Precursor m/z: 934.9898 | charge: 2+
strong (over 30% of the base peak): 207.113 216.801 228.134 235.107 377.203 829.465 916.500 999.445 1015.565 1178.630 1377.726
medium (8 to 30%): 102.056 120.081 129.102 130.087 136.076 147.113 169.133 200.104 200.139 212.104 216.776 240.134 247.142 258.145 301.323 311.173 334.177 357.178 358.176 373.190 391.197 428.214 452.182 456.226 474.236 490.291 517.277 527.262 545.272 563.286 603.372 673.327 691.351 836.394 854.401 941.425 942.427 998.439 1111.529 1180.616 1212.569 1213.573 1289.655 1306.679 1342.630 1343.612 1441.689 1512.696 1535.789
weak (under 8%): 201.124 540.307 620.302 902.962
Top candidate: SFVGTAQYVSPELLTEK
Certainty: secure, 99%
Could also be: none in contention
Mods: none
Chemical formula: C85H133N19O28
Mass error: +4.4 ppm
Matched intensity: 63%
Bond coverage: 13 of 16
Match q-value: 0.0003
Termini: one end was not made by the enzyme
Residues whose order the peaks leave open: S1-F2, P11-E12, T15-E16
Interpreted peaks:
- 102.056: imm(E)
- 120.081: imm(F)
- 129.102: y1-H2O
- 130.087: y1-NH3
- 136.076: imm(Y)
- 147.113: y1
- 200.104: AQ internal
- 207.113: a2
- 235.107: b2
- 247.142: FV internal
- 258.145: y2-H2O
- 334.177: b3
- 373.190: b4-H2O
- 377.203: y3
- 391.197: b4
- 474.236: b5-H2O
- 490.291: y4
- 545.272: b6-H2O
- 563.286: b6
- 603.372: y5
- 673.327: b7-H2O
- 829.465: y7
- 836.394: b8-H2O
- 854.401: b8
- 916.500: y8
- 1015.565: y9
- 1178.630: y10
- 1289.655: y11-NH3
- 1306.679: y11
- 1377.726: y12
- 1535.789: y14

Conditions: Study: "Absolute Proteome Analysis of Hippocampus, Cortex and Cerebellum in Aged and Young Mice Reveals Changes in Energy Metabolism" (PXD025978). Species: Mus musculus. The sample: strain: C57BL/10J; extract: SDS lysate, MED FASP LysC and trypsin digest. The protease here was trypsin. Setup: Q Exactive HF, HCD.